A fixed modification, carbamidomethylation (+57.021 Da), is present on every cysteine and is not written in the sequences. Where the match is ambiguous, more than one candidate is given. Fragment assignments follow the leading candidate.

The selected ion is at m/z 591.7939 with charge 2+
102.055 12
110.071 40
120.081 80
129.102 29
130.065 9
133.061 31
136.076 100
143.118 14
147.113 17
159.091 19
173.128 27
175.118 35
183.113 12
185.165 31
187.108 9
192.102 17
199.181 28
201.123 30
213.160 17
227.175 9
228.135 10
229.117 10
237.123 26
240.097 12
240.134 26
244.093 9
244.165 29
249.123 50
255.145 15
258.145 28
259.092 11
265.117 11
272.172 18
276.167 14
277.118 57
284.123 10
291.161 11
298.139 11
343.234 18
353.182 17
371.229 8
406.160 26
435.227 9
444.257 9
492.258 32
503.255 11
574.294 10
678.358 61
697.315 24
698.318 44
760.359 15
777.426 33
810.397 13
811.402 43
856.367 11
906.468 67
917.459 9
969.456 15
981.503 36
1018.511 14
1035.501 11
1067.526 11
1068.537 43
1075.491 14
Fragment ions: {"175.118": "y1", "272.172": "y2", "492.258": "y4", "678.358": "y6", "777.426": "y7", "906.468": "y8", "1035.501": "y9", "277.118": "b2", "406.160": "b3", "255.145": "y2-NH3", "574.294": "y5-NH3", "249.123": "a2", "102.055": "imm(E)", "120.081": "imm(F)", "136.076": "imm(Y)"}
Putative IDs:
- FEEVSVGYPR | firm, 99%
Elemental formula: C54H79N13O17 | Calculated monoisotopic mass: 1181.5717 Da | Mass error: +1.3 ppm | Explained intensity: 40% | Cleavages seen: 7 of 9 | Source protein: [Acyl-carrier-protein] phosphodiesterase PptH (pptH, I6YEE1) | Species: Mycobacterium tuberculosis | Measured neutral mass: 1181.573 Da
Looks chimeric with: ISGLIYEETR, charge 2, m/z 590.81; its peaks: b2 201.123, b3 258.145, y2 276.167, b4 371.229, y5 697.315, y6 810.397

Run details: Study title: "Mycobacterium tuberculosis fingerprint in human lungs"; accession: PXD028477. Species listed for the study: Homo sapiens and Mycobacterium tuberculosis H37Rv. Digestion protease: trypsin. Spectrometer: Q Exactive HF-X.